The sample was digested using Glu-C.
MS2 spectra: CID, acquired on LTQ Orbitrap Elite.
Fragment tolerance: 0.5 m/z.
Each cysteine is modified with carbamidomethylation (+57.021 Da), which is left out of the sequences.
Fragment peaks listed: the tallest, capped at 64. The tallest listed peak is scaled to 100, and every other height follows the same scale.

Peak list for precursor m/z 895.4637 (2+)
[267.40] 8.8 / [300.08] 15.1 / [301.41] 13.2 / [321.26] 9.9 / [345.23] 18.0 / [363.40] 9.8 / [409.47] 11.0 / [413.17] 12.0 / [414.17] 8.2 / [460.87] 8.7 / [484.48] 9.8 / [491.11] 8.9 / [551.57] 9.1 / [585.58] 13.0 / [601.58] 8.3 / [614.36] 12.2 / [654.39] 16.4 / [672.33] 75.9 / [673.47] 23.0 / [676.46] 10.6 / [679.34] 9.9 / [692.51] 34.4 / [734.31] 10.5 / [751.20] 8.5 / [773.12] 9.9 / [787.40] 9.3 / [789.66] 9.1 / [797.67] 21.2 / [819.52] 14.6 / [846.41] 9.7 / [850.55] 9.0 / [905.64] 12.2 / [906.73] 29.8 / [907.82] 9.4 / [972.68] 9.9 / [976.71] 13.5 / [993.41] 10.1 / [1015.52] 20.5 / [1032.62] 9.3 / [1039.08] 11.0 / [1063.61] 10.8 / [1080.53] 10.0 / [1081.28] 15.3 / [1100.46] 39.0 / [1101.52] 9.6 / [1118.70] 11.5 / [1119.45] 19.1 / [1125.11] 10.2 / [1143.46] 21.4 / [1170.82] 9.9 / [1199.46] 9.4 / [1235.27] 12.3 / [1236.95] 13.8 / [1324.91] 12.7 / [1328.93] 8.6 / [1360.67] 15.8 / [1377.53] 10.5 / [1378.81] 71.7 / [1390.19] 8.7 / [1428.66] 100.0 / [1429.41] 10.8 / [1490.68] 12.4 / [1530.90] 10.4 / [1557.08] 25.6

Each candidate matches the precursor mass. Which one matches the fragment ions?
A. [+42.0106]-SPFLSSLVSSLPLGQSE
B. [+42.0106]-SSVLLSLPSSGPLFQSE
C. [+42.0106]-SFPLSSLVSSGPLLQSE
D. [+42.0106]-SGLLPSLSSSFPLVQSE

D
Match counts for b and y ions: 1 for A, 1 for B, 1 for C and 13 for D.

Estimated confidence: 99%
Peak assignments:
ion	m/z
b3	300.08
y3-H2O	345.23
y3	363.40
b4	413.17
y6-H2O	654.39
y6	672.33
y6 13C	673.47
b7-H2O	692.51
b8	797.67
y7	819.52
y8	906.73
y8 13C	907.82
y9	993.41
y10-NH3	1063.61
y10	1080.53
b11-H2O	1100.46
b11-H2O 13C	1101.52
b11	1118.70
b13	1328.93
y13-NH3	1360.67
y13	1377.53
y14	1490.68